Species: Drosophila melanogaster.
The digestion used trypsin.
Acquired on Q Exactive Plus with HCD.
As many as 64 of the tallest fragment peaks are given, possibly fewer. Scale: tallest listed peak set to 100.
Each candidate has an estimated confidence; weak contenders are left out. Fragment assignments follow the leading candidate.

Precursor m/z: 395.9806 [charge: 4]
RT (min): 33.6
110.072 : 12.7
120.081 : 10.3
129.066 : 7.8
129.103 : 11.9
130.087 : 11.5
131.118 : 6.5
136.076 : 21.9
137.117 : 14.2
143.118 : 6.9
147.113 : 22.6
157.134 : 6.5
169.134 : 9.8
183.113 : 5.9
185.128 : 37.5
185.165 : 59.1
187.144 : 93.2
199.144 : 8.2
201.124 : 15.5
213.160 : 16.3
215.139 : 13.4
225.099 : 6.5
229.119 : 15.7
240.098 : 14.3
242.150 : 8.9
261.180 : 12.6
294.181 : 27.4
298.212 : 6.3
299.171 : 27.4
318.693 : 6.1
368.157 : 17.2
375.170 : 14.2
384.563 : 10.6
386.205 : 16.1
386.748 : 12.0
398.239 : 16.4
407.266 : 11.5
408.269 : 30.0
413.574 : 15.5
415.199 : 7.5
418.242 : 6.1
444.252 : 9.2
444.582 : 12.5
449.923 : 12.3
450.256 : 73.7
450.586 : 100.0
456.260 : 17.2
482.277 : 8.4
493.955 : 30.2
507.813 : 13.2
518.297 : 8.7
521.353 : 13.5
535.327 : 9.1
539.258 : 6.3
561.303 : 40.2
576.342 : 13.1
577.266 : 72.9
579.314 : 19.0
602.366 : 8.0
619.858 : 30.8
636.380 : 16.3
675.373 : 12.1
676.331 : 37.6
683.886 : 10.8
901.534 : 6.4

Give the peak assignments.
110.072 → Imm-H
185.128 → y1+
187.144 → a2+
215.139 → b2+
261.180 → y4++
318.693 → y5++
384.563 → y9+++
386.748 → y6++
408.269 → y3+
413.574 → y10+++
456.260 → y11+++
493.955 → y12+++
507.813 → y8++
521.353 → y4+
576.342 → y9++
619.858 → y10++
636.380 → y5+
675.373 → y11-NH3++
683.886 → y11++
901.534 → y7+

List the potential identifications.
{"TLQSHIEK(+8.01)DISK(+8.01)R(+10.01)": "99%"}

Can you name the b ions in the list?
b2.

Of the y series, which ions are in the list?
y1, y3, y4, y5, y6, y7, y8, y9, y10, y11 and y12.